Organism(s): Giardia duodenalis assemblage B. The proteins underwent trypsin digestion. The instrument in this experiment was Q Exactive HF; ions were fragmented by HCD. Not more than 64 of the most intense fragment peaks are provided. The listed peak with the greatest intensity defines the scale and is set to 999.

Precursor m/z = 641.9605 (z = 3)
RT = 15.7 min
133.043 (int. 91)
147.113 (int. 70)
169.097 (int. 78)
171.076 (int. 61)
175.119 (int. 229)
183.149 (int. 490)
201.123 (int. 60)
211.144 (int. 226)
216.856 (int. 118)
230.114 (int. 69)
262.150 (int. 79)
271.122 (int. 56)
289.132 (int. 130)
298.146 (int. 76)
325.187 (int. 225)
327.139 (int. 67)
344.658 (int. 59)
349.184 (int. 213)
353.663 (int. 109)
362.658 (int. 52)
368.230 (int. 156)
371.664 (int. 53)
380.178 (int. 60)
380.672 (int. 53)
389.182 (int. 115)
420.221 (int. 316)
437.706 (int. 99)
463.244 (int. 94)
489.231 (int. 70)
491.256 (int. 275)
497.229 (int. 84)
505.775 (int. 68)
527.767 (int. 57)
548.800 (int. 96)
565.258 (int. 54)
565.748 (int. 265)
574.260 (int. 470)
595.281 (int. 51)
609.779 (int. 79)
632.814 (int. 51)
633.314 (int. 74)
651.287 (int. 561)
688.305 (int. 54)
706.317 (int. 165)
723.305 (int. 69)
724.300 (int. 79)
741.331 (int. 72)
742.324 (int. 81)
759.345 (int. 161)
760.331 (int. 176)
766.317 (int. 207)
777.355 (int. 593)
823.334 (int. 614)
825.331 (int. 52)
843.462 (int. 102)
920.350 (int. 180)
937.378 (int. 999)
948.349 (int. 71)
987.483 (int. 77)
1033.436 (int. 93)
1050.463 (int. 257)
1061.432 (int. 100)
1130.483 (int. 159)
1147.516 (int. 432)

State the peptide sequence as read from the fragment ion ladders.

The precursor ion (m/z 641.9605, charge 3+) has a neutral mass of 1922.860 Da.

y series | from C-terminus | start H2O + H+ (19.018):
y1 175.119: +156.101 = R
y2 262.150: +87.031 = S
y3 349.184: +87.034 = S
y4 420.221: +71.037 = A
y5 491.256: +71.035 = A
y6 651.287: +160.031 = C(+57.02)
y7 766.317: +115.030 = D
y8 823.334: +57.017 = G
y9 937.378: +114.044 = N
y10 1050.463: +113.085 = L/I
y11 1147.516: +97.053 = P
From the final y ion to the whole peptide (MH+): 776.35 = a gap, left open

b ladder (N-terminus first), start = proton (1.007):
b2 289.132: +288.125 = a gap that may be C(+57.02) + K (this step gives no order)
b ion 706.317: +417.185 = a gap, left open
b ion 777.355: +71.038 = A
b ion 987.483: +210.128 = a gap that may be L/I + P (this step gives no order)

What the steps support is {288.125}{417.185}APLNGDC(cam)AASSR; they leave the rest open. Each L may be isoleucine.

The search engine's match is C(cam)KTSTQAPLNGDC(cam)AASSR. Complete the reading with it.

Gap 288.125 -> C(cam)K (288.126)
Gap 417.185 -> TSTQ (417.186)
Its calculated mass is 1922.857 Da, and the precursor gives 1922.860.

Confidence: almost certain
Peak assignments:
a1	133.043
internal AP	169.097
y1	175.119
internal PL-CO	183.149
internal PL	211.144
internal TQ	230.114
y2	262.150
b2-H2O	271.122
b2	289.132
internal PLN	325.187
b6-H2O 2+	344.658
y3	349.184
b6 2+	353.663
b7-H2O 2+	380.178
b7-NH3 2+	380.672
b7 2+	389.182
y4	420.221
b8 2+	437.706
y5	491.256
y11-H2O 2+	565.258
y11-NH3 2+	565.748
y11 2+	574.260
y12 2+	609.779
y6	651.287
b6-H2O	688.305
b6	706.317
b7-H2O	759.345
b7-NH3	760.331
y7	766.317
b7	777.355
y8	823.334
y9-NH3	920.350
y9	937.378
b9	987.483
y10-NH3	1033.436
y10	1050.463
y11-NH3	1130.483
y11	1147.516